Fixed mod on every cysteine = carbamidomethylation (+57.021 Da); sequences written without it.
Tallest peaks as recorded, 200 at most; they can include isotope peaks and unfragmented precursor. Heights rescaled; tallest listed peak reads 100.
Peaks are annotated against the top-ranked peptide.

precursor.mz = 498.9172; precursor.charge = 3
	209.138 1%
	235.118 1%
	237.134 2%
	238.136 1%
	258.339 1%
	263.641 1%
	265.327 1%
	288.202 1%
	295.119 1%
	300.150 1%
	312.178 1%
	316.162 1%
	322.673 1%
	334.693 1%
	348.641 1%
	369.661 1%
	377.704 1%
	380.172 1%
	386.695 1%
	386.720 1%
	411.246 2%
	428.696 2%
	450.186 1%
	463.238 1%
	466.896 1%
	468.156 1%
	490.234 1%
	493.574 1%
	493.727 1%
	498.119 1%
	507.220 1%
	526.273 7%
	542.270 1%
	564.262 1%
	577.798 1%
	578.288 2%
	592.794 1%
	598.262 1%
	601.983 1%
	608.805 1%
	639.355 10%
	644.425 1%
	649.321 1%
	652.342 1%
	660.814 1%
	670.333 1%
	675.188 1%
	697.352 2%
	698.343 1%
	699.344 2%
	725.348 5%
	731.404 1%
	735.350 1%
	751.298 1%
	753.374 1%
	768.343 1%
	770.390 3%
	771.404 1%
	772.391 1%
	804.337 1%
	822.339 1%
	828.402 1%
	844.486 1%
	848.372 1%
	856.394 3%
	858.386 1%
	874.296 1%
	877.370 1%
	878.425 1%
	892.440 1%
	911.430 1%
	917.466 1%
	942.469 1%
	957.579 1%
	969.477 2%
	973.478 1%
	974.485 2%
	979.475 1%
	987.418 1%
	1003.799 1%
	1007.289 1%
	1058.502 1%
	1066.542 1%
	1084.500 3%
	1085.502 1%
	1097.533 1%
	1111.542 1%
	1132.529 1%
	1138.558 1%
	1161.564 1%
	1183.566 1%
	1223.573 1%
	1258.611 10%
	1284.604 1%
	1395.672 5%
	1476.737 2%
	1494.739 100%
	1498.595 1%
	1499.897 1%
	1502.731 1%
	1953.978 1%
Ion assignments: 209.138 (a2); 237.134 (b2); 238.136 (b2 isotope); 263.641 (y4++); 312.178 (y2); 411.246 (y3); 428.696 (b7++); 526.273 (y4); 578.288 (b5); 639.355 (y5); 660.814 (b11++); 697.352 (a6); 698.343 (y11++); 725.348 (b6); 753.374 (y6-NH3); 770.390 (y6); 856.394 (b7); 917.466 (y7); 969.477 (b8); 974.485 (y8); 1084.500 (b9); 1085.502 (b9 isotope); 1111.542 (y9); 1183.566 (b10); 1258.611 (y10); 1395.672 (y11); 1494.739 (precursor)
Rank 1: VHFHGFMLDVHR
Assignment confidence: 0.99
Modified residues: none; Theoretical neutral mass: 1493.7350 Da; Share of listed intensity explained: 82%; Protein match: AFG1-like ATPase (Afg1l, Q3V384); Protein positions: 161-172; Protein's organism: Mus musculus; Observed mass: 1493.730 Da

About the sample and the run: Sample organism: Mus musculus. Kidney tissue ground in liquid nitrogen and lysed in 8 M urea with deacetylase inhibitors (NAM, TSA). Proteins reduced with DTT, alkylated with iodoacetamide and digested with trypsin. Lactyl-lysine peptides enriched, analysed by LC-MS/MS on a timsTOF Pro. The sample: material: kidney. The digest was prepared with trypsin. The instrument was timsTOF Pro. Processing: isotope clusters collapsed and converted to charge 1; other peaks left as measured.